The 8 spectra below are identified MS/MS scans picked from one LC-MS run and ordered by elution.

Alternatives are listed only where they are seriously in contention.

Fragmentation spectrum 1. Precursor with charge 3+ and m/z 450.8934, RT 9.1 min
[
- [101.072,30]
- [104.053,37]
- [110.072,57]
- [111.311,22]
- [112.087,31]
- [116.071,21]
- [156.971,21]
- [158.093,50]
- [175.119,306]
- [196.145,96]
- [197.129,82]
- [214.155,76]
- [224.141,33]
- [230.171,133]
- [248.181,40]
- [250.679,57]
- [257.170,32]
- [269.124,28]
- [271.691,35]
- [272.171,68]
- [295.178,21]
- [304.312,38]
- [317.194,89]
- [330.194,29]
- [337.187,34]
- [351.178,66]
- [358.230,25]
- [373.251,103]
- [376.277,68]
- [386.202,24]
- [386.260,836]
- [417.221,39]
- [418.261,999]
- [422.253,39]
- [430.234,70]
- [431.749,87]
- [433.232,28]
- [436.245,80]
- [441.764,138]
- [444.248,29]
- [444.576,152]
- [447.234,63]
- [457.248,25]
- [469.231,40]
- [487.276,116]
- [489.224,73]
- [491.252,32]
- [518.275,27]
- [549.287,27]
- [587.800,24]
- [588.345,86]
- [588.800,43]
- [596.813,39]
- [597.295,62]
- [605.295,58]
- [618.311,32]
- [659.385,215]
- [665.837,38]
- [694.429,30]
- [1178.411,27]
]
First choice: [+229.1629]-QEMQSAGSQR
Confidence in the match: fairly high, 90%
Alternative assignments: none in contention
Elemental formula: C50[13C]4H92N17[15N]O20S | Precursor error: +1.7 ppm | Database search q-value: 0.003
Peak labels:
mz,ion
175.119,y1
447.234,y4
518.275,y5
605.295,y6
358.230,b1
487.276,b2
618.311,b3
158.093,y1-NH3
101.072,immonium Q
104.053,immonium M
112.087,immonium R-NH3
230.171,cleaved tag

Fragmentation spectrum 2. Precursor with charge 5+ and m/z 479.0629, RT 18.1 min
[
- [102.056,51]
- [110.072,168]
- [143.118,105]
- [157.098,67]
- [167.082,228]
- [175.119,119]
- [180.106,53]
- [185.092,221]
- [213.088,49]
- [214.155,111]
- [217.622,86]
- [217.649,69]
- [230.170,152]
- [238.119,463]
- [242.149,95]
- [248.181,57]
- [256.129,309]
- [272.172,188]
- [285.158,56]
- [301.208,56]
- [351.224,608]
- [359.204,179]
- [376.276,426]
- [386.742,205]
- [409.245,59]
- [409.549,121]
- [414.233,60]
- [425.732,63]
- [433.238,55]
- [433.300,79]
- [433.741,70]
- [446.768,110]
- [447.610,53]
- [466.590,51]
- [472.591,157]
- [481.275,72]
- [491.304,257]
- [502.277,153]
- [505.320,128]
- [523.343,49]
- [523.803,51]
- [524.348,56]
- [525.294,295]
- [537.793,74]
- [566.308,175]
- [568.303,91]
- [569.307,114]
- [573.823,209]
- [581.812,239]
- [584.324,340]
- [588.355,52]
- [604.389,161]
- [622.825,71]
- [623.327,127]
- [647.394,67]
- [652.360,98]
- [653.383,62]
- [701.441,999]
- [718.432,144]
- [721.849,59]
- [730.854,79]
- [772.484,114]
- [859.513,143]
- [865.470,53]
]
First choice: [+229.1629]-DK[+229.1629]DEGAGNPPNAERPLPR
Confidence in the match: fairly high, 90%
Alternative assignments: none in contention
Elemental formula: C96[13C]8H169N29[15N]2O33 | Precursor error: +3.0 ppm | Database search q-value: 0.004
Peak labels:
mz,ion
175.119,y1
272.172,y2
525.294,y9^2
573.823,y10^2
409.245,b3^2
502.277,b5^2
537.793,b6^2
566.308,b7^2
623.327,b8^2
102.056,immonium E
230.170,cleaved tag

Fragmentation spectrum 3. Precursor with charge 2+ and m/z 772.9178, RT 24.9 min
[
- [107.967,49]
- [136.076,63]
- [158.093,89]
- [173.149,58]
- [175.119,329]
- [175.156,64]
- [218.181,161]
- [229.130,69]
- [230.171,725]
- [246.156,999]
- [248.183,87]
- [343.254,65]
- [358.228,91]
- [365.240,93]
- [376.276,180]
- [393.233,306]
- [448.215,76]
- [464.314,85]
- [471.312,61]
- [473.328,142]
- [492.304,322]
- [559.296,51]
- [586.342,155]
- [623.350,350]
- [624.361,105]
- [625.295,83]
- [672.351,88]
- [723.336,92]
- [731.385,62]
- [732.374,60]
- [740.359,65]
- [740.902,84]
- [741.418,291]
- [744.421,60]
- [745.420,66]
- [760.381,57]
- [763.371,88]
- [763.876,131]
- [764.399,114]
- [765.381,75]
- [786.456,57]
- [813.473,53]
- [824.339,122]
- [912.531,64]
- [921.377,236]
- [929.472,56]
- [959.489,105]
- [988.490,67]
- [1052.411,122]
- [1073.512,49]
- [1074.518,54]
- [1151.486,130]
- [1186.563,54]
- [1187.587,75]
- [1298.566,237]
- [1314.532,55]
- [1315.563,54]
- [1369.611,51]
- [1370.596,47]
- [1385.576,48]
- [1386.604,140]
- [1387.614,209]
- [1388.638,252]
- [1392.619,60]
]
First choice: [+229.1629]-QLDQVVSENQR
Confidence in the match: fairly high, 90%
Alternative assignments: none in contention
Elemental formula: C61[13C]4H110N19[15N]O23 | Precursor error: +3.4 ppm | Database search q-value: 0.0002
Peak labels:
mz,ion
175.119,y1
732.374,y6
959.489,y8
1074.518,y9
1187.587,y10
358.228,b1
471.312,b2
586.342,b3
813.473,b5
912.531,b6
158.093,y1-NH3
764.399,p-NH3^2
230.171,cleaved tag

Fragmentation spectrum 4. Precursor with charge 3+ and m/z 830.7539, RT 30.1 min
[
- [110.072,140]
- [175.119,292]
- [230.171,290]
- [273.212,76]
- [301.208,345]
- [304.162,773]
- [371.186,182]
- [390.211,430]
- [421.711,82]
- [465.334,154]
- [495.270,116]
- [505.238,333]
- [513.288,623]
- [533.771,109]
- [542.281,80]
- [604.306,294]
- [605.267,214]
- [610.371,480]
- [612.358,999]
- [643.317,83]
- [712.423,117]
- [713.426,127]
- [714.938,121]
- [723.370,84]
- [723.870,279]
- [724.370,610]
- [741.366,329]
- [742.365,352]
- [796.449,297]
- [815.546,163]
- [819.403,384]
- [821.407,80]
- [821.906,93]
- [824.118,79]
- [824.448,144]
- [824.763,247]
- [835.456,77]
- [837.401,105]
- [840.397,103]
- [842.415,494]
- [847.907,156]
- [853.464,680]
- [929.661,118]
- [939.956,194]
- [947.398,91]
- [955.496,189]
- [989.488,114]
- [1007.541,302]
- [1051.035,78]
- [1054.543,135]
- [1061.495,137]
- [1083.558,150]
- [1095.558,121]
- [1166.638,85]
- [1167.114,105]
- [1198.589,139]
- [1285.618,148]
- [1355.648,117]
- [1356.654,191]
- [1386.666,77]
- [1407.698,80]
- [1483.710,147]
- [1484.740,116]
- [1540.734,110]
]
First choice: [+229.1629]-APDVPSGPGPTSDQLTHVDSAGR
Confidence in the match: high, 99%
Alternative assignments: none in contention
Elemental formula: C102[13C]4H169N30[15N]O38 | Precursor error: +2.0 ppm | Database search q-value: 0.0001
Peak labels:
mz,ion
175.119,y1
390.211,y4
505.238,y5
604.306,y6
741.366,y7
371.186,y7^2
842.415,y8
421.711,y8^2
955.496,y9
1083.558,y10
542.281,y10^2
1198.589,y11
1285.618,y12
643.317,y12^2
1386.666,y13
1483.710,y14
742.365,y14^2
1540.734,y15
819.403,y16^2
847.907,y17^2
939.956,y19^2
989.488,y20^2
301.208,b1
513.288,b3
612.358,b4
796.449,b6
853.464,b7
1007.541,b9
1407.698,b13
1051.035,b19^2
533.771,y10-NH3^2
835.456,b7-H2O
273.212,a1
110.072,immonium H
230.171,cleaved tag

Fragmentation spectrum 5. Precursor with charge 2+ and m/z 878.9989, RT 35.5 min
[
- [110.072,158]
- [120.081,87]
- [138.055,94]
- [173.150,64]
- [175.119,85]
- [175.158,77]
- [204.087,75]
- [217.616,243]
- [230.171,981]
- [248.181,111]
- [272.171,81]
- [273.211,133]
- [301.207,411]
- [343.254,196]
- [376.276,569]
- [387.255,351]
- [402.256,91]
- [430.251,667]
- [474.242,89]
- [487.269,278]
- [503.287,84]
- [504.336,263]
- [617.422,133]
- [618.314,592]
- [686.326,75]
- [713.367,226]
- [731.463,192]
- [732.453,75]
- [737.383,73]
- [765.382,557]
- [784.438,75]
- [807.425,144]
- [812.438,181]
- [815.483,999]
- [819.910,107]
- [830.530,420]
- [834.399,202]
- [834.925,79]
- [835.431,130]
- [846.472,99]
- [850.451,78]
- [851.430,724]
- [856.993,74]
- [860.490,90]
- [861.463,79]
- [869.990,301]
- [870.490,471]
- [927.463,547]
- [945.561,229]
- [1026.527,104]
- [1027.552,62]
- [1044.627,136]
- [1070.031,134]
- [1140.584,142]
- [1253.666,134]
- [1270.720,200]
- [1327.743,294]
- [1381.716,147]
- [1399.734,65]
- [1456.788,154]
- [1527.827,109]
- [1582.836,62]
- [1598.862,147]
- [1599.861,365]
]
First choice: [+229.1629]-AEGPEVDVNLQK[+229.1629]
Confidence in the match: high, 99%
Alternative assignments: none in contention
Elemental formula: C71[13C]8H131N17[15N]2O25 | Precursor error: +3.4 ppm | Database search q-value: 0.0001
Peak labels:
mz,ion
376.276,y1
504.336,y2
617.422,y3
731.463,y4
830.530,y5
945.561,y6
1044.627,y7
1270.720,y9
1327.743,y10
1456.788,y11
301.207,b1
430.251,b2
487.269,b3
713.367,b5
812.438,b6
927.463,b7
1026.527,b8
1140.584,b9
1253.666,b10
1381.716,b11
273.211,a1
402.256,a2
784.438,a6
869.990,p-H2O^2
870.490,p-NH3^2
230.171,cleaved tag

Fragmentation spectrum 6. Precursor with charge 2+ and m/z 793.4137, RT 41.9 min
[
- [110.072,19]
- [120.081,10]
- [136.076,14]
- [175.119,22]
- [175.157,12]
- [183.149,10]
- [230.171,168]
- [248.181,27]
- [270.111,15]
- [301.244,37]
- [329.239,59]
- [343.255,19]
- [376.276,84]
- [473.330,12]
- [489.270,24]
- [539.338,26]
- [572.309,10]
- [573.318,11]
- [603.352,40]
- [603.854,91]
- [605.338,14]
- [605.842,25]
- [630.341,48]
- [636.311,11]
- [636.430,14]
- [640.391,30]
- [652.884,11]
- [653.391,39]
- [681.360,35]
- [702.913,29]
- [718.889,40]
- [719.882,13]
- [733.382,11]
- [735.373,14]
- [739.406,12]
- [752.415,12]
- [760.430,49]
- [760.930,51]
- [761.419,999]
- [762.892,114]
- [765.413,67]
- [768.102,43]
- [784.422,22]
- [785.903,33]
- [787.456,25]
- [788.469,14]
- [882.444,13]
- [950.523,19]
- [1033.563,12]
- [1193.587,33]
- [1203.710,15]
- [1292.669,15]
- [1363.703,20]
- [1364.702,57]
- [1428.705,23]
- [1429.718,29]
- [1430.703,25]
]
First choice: [+229.1629]-VC[+57.0215]M[+15.9949]YFTYK[+229.1629]
Confidence in the match: fairly high, 90%
Alternative assignments: none in contention
Elemental formula: C68[13C]8H114N12[15N]2O18S2 | Precursor error: +2.7 ppm | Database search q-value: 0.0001
Peak labels:
mz,ion
376.276,y1
539.338,y2
640.391,y3
787.456,y4
950.523,y5
329.239,b1
489.270,b2
636.311,b3
1033.563,y6-CH4SO
1193.587,y7-CH4SO
572.309,b3-CH4SO
735.373,b4-CH4SO
882.444,b5-CH4SO
301.244,a1
761.419,p-CH4SO^2
120.081,immonium F
136.076,immonium Y
230.171,cleaved tag

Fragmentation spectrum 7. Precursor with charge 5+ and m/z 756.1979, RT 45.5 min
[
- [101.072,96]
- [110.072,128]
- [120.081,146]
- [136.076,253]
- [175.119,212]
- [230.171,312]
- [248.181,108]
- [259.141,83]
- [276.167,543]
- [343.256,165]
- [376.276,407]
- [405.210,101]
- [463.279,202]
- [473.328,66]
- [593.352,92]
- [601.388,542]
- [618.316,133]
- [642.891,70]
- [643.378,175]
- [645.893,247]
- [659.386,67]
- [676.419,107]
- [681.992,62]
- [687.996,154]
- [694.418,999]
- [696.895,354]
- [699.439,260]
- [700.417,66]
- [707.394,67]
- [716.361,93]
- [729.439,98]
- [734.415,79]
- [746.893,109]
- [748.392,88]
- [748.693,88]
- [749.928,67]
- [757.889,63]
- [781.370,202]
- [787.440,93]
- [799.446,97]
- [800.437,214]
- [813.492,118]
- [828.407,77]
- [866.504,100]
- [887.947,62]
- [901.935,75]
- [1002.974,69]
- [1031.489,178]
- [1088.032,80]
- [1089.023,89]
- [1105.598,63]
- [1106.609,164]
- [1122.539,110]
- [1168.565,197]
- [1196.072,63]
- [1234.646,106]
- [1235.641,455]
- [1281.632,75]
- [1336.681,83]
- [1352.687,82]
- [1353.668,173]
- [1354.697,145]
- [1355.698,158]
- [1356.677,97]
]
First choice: [+229.1629]-VC[+57.0215]EYVGTLEHTHFSDGLSQPPLTIHQPQK[+229.1629]
Confidence in the match: fairly high, 90%
Alternative assignments: none in contention
Elemental formula: C163[13C]8H264N42[15N]2O50S | Precursor error: +3.5 ppm | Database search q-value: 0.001
Peak labels:
mz,ion
376.276,y1
601.388,y3
729.439,y4
866.504,y5
645.893,y9^2
694.418,y10^2
463.279,y10^3
618.316,b3
781.370,b4
828.407,b12^2
901.935,b13^2
1002.974,b15^2
1031.489,b16^2
687.996,b16^3
1088.032,b17^2
749.928,y11-NH3^2
1122.539,b18-H2O^2
659.386,internal PPLTIH
101.072,immonium Q
110.072,immonium H
120.081,immonium F
136.076,immonium Y
230.171,cleaved tag

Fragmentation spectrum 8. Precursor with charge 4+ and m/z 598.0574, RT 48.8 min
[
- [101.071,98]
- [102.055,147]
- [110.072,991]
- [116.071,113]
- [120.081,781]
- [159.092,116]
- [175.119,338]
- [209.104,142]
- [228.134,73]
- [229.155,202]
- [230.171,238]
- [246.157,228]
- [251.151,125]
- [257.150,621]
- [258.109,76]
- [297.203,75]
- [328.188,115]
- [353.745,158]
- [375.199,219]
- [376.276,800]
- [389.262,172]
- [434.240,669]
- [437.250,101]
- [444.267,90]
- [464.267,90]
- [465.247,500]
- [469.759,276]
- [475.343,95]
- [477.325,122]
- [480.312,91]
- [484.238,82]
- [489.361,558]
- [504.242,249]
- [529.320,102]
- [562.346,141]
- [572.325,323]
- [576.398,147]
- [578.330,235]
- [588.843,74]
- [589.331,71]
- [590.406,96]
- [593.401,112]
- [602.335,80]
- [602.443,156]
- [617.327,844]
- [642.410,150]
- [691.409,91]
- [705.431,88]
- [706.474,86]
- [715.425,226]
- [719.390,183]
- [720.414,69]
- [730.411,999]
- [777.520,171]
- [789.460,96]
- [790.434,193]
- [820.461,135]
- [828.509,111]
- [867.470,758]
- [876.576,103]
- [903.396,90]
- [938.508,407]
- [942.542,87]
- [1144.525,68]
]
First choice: [+229.1629]-DVQFAVEQVLQEEHFDAR
Confidence in the match: fairly high, 90%
Alternative assignments: none in contention
Elemental formula: C103[13C]4H162N27[15N]O34 | Precursor error: +3.9 ppm | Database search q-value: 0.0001
Peak labels:
mz,ion
175.119,y1
246.157,y2
903.396,y7
1144.525,y9
444.267,b2
572.325,b3
719.390,b4
790.434,b5
101.071,immonium Q
102.055,immonium E
110.072,immonium H
120.081,immonium F
230.171,cleaved tag
Likely also present: [+229.1629]-AVDSLLNFETVK[+229.1629] (3+), giving y1 376.276, y2 475.343, b4 602.335, y4 705.431, b5 715.425, b6 828.509, b7 942.542

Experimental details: Organism(s): Rattus norvegicus. Recorded for this sample: material: adenohypophysis; multiplexed conditions: negative control and GnRH (gonadorelin) treated. Digestion of the proteins employed trypsin. Instrument and fragmentation method: Q Exactive HF, HCD.